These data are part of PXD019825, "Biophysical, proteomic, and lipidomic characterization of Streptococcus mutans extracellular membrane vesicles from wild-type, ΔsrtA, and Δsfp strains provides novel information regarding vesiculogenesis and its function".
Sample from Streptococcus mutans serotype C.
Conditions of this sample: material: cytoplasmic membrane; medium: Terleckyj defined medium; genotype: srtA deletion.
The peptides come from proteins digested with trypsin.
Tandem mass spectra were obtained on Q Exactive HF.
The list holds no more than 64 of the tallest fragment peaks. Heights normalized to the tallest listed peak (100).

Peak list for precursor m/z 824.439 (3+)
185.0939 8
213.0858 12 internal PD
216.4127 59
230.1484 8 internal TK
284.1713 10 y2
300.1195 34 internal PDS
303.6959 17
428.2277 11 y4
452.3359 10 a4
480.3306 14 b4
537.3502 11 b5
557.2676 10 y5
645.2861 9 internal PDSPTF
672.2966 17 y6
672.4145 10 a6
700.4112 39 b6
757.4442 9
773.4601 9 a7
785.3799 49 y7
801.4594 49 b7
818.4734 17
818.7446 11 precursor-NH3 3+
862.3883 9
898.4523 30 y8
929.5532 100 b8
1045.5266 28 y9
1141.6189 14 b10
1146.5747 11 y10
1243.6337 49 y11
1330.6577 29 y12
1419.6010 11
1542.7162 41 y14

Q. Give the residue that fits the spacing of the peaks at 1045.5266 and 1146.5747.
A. The spacing of 101.0481 matches threonine (T), whose residue mass is 101.0477.

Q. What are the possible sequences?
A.
- RLPIGYTKPDSPTFIIDESGHK, 0.99

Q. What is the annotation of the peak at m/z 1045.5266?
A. m/z 1045.5266 is identified as y9, representing the last 9 residues (FIIDESGHK), charge 1+.

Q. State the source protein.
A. D-alanine--D-alanyl carrier protein ligase (dltA, Q53526), residues 324 to 345.

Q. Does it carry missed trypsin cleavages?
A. Yes; the enzyme missed 1, after R1.